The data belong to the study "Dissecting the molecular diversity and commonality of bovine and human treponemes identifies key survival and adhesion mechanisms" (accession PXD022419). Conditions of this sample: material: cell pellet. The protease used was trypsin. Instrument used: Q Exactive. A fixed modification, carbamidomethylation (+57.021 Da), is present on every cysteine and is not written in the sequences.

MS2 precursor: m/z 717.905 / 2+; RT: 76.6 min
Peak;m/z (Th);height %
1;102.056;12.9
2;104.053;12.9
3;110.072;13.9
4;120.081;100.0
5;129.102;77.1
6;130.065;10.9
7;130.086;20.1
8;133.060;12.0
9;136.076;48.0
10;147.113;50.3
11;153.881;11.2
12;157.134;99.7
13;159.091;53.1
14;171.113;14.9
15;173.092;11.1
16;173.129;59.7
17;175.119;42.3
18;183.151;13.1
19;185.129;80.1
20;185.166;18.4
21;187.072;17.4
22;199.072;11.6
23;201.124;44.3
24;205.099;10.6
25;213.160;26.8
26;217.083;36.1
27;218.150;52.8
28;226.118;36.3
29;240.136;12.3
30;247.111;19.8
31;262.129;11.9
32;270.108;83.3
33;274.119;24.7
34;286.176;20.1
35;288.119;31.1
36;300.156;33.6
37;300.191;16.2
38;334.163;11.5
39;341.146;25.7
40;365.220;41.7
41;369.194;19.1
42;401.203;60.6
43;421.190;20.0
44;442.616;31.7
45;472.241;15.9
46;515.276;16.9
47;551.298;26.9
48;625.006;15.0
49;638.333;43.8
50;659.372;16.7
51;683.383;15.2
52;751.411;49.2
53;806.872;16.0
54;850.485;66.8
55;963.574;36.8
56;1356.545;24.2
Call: IADTALVLSWFAK
Assignment confidence: 0.99
Molecular formula: C69H107N15O18
Monoisotopic mass: 1433.7919 Da
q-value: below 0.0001
Order not shown by the fragments: I1-A2
Matched peaks:
147.113 → y1
218.150 → y2
365.220 → y3
551.298 → y4
638.333 → y5
751.411 → y6
850.485 → y7
963.574 → y8
185.129 → b2
300.156 → b3
401.203 → b4
472.241 → b5
129.102 → y1-H2O
130.086 → y1-NH3
201.124 → y2-NH3
157.134 → a2
173.092 → TA internal
185.166 → LV-CO internal
187.072 → AD internal
199.072 → DT-H2O internal
213.160 → LV internal
217.083 → DT internal
270.108 → ADT-H2O internal
274.119 → SW internal
286.176 → TAL internal
288.119 → ADT internal
300.191 → VLS internal
421.190 → SWF internal
120.081 → immonium F
159.091 → immonium W